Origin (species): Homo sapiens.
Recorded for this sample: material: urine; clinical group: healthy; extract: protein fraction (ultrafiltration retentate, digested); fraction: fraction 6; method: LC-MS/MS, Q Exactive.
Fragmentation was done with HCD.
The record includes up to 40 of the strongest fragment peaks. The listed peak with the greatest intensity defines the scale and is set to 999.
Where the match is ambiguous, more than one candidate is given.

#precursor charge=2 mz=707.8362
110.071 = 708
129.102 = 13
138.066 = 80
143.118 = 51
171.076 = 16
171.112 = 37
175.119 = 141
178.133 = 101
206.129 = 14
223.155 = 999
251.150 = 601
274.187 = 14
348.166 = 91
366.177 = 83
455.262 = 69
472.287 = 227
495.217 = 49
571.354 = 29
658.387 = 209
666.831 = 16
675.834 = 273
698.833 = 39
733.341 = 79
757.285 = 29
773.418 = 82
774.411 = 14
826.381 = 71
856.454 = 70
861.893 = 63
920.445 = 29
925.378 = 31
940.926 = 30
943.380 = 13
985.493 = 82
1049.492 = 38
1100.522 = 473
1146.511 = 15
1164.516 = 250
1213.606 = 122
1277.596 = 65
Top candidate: HIDEM[+15.9949]DSVPTVR (prob. 0.99)
PTMs: oxidation on M5 | Chemical formula: C58H95N17O22S | Calculated monoisotopic mass: 1413.6558 Da | Mass error: +1.4 ppm | Share of listed intensity explained: 89% | Taxon: Homo sapiens | Neutral mass: 1413.658 Da
Peak assignments: y(1) +R (175.119) | y(2) +V (274.187) | y(4) +PT (472.287) | y(5) +V (571.354) | y(6) +S (658.387) | y(7) +D (773.418) | y(8) +M[+15.9949] (920.445) | y(9) +E (1049.492) | y(10) +D (1164.516) | y(11) +I (1277.596) | b(2) +HI (251.150) | b(3) +D (366.177) | b(4) +E (495.217) | b(6) +M[+15.9949]D (757.285) | b(8) +SV (943.380) | y(4)-NH3 (455.262) | y(8)-CH4SO (856.454) | y(9)-CH4SO (985.493) | y(10)-CH4SO (1100.522) | y(10)-H2O (1146.511) | y(11)-CH4SO (1213.606) | b(3)-H2O (348.166) | b(8)-H2O (925.378) | a(2) (223.155) | precursor-CH4SO++ (675.834) | precursor-H2O++ (698.833) | Imm-H (110.071)